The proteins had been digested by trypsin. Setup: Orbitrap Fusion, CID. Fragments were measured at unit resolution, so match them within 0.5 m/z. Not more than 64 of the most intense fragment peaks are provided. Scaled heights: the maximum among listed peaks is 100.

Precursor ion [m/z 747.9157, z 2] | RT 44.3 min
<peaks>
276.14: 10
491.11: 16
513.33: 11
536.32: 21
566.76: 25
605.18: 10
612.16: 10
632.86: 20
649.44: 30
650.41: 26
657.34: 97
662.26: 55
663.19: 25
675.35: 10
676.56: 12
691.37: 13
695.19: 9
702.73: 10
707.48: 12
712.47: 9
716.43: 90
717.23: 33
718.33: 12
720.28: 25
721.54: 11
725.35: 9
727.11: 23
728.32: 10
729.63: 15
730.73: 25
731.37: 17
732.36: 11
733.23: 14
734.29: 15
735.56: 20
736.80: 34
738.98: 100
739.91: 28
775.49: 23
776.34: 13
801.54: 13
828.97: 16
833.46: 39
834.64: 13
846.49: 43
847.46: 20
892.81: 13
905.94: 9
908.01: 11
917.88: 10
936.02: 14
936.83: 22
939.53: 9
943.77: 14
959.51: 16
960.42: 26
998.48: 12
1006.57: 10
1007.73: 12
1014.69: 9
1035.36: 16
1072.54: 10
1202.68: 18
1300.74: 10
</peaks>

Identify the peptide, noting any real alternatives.
HGVELIAIGNGTASR
Est. probability: 99%

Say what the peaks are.
276.14 (b3-H2O+) | 491.11 (y5+) | 536.32 (b5+) | 605.18 (y6+) | 649.44 (b6+) | 662.26 (y7+) | 663.19 (y7+ iso1) | 720.28 (b7+) | 738.98 (p-H2O++) | 775.49 (y8+) | 776.34 (y8+ iso1) | 833.46 (b8+) | 834.64 (b8+ iso1) | 846.49 (y9+) | 847.46 (y9+ iso1) | 959.51 (y10+) | 1072.54 (y11+) | 1300.74 (y13+)

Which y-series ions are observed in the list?
y5, y6, y7, y8, y9, y10, y11 and y13.

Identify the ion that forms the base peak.
m/z 738.98: p-H2O++, the whole peptide after loss of water.

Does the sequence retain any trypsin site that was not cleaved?
None present.

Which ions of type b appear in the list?
b5, b6, b7 and b8.